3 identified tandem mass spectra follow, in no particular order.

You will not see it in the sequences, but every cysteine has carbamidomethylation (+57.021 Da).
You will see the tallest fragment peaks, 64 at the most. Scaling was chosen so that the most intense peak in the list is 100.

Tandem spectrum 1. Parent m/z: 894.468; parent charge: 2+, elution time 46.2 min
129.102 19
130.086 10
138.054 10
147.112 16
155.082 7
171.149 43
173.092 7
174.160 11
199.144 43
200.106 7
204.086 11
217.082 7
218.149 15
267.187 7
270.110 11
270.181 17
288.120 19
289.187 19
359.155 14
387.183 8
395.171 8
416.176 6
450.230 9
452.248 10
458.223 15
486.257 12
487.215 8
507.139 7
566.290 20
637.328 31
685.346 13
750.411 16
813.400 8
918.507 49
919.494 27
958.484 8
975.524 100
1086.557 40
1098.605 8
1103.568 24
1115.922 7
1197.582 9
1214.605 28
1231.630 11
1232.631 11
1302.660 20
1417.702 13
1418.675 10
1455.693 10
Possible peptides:
#1 VVATDAQQGPALANYAAK - 99%
Peak annotations:
  147.112 y1 +K
  218.149 y2 +A
  289.187 y3 +A
  452.248 y4 +Y
  566.290 y5 +N
  637.328 y6 +A
  750.411 y7 +L
  918.507 y9 +PA
  975.524 y10 +G
  1103.568 y11 +Q
  1231.630 y12 +Q
  1302.660 y13 +A
  1417.702 y14 +D
  199.144 b2 +VV
  270.181 b3 +A
  486.257 b5 +TD
  685.346 b7 +AQ
  813.400 b8 +Q
  129.102 y1-H2O
  130.086 y1-NH3
  958.484 y10-NH3
  1086.557 y11-NH3
  1214.605 y12-NH3
  171.149 a2
  155.082 int. GP
  173.092 int. AT
  217.082 int. TD
  270.110 int. ATD-H2O
  288.120 int. ATD
  359.155 int. ATDA
  387.183 int. VATD
  416.176 int. TDAQ
  1232.631 y12 isotope

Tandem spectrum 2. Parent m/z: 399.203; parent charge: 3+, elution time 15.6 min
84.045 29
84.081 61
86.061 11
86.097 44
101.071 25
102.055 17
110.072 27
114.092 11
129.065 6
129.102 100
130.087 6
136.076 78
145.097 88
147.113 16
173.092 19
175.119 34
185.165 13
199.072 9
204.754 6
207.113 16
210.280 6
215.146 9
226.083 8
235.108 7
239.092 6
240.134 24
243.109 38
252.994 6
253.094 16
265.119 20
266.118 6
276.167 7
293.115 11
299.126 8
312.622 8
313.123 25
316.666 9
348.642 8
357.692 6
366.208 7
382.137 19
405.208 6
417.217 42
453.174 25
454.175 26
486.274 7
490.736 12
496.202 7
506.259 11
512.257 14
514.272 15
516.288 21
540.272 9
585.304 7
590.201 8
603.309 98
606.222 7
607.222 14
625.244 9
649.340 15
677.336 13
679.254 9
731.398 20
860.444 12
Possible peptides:
#1 TAYEKPTTER - 99%
Peak annotations:
  175.119 y1 +R
  405.208 y3 +TE
  506.259 y4 +T
  603.309 y5 +P
  731.398 y6 +K
  366.208 y6++
  860.444 y7 +E
  512.257 y8++ +Y
  173.092 b2 +TA
  585.304 y5-H2O
  357.692 y6-NH3++
  145.097 a2
  84.045 E-H2O immonium
  84.081 K-NH3 immonium
  102.055 E immonium
  136.076 Y immonium

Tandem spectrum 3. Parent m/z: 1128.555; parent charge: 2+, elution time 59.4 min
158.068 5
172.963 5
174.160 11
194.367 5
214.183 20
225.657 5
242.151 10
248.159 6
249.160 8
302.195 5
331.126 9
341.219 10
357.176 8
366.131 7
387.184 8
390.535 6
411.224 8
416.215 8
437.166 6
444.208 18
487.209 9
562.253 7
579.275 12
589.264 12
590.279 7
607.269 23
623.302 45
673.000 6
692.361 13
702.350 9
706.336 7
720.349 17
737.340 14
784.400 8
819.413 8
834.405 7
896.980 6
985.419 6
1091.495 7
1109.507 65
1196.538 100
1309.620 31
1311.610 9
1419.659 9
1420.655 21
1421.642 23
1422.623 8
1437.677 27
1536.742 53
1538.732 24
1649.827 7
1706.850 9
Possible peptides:
#1 IYSDAGIVQISPSSTNPDYTK - 99%
Peak annotations:
  248.159 y2 +TK
  411.224 y3 +Y
  623.302 y5 +PD
  737.340 y6 +N
  1109.507 y10
  1196.538 y11 +S
  1309.620 y12 +I
  1437.677 y13 +Q
  1536.742 y14 +V
  1649.827 y15 +I
  1706.850 y16 +G
  607.269 b6
  720.349 b7 +I
  819.413 b8 +V
  1091.495 y10-H2O
  1419.659 y13-H2O
  1420.655 y13-NH3
  589.264 b6-H2O
  702.350 b7-H2O
  249.160 a2
  579.275 a6
  692.361 a7
  242.151 int. QI
  341.219 int. IVQ
  357.176 int. DAGI
  437.166 int. YSDA
  487.209 int. PSSTN

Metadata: The proteins underwent trypsin digestion. Which instrument and fragmentation? Q Exactive HF and HCD.